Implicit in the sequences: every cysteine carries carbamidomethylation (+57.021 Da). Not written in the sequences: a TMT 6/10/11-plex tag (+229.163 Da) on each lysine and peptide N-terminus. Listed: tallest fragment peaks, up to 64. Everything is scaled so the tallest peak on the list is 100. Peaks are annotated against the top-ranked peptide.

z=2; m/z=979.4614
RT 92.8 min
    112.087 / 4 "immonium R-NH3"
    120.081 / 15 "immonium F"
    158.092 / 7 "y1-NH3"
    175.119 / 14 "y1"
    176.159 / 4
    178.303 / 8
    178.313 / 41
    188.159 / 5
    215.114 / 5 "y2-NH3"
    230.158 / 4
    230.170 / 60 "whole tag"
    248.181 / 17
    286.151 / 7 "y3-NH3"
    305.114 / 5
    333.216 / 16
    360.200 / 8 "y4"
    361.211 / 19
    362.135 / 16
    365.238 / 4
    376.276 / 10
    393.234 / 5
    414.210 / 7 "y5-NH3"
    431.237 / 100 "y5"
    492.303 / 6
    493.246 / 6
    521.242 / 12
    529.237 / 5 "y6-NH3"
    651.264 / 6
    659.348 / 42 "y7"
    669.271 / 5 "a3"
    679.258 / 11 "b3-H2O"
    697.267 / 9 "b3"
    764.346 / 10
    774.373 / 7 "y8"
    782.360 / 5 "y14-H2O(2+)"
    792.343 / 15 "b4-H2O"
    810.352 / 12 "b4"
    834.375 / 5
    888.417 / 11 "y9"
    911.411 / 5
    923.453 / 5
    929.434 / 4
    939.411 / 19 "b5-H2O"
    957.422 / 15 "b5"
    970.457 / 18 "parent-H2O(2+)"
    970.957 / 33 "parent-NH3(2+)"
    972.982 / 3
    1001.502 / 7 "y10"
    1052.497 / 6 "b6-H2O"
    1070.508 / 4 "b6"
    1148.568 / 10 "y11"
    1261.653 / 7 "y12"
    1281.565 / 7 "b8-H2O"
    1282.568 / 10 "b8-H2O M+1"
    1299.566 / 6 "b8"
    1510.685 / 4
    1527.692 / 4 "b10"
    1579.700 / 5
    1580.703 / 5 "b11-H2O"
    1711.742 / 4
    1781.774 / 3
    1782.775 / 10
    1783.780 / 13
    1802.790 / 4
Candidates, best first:
  M[+15.9949]CCLFINDLDAGAGR (very high, 99%)
Modifications: oxidation on M1 | Chemical formula: C78[13C]4H133N22[15N]O26S3 | Theoretical neutral mass: 1956.9059 Da | Precursor mass error: +1.2 ppm | Explained intensity: 66% | Precursor neutral mass: 1956.908 Da | Order taken from the database: M1-C3, L9-D10, G12-G14

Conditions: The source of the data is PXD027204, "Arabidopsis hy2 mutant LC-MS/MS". The sample was taken from Arabidopsis thaliana. The study asks how the phytochromobilin synthase gene HY2 takes part in the salt stress response of Arabidopsis. Seedlings of wild type (Col-4) and the hy2 mutant were treated with 200 mM NaCl or water (mock) for 5 h. Proteins were compared by TMT6-labelled quantitative proteomics with peptide pre-fractionation. Recorded for this sample: strain: Col-4; material: seedlings; genotype: wild type; medium: half-strength Murashige and Skoog, 1% sucrose, agar; fraction: 5. The protease here was trypsin. Tandem mass spectra were obtained on Orbitrap Fusion Lumos by means of HCD fragmentation.